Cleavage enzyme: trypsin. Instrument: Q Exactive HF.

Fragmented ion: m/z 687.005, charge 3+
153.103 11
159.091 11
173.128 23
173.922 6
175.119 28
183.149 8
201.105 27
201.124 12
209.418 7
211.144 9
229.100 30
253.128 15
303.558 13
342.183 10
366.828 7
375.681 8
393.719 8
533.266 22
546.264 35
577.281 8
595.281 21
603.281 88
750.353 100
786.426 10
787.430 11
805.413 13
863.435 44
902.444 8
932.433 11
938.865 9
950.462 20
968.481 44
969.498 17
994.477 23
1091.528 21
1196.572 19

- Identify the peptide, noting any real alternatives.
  {"GLGEHTPLYPMLFGGGQER": 0.99}

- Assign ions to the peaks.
  - b2-H2O, 153.103
- y1, 175.119
- internal PL-CO, 183.149
- internal PM-CO, 201.105
- internal PL, 211.144
- internal PM, 229.100
- internal PML, 342.183
- y7²⁺, 375.681
- b10²⁺, 533.266
- y5, 546.264
- b6, 595.281
- y6, 603.281
- y7, 750.353
- b8, 805.413
- y8, 863.435
- b9-H2O, 950.462
- b9, 968.481
- y9, 994.477
- y10, 1091.528
- b11, 1196.572

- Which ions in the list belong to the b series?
  b6, b8, b9, b10 and b11.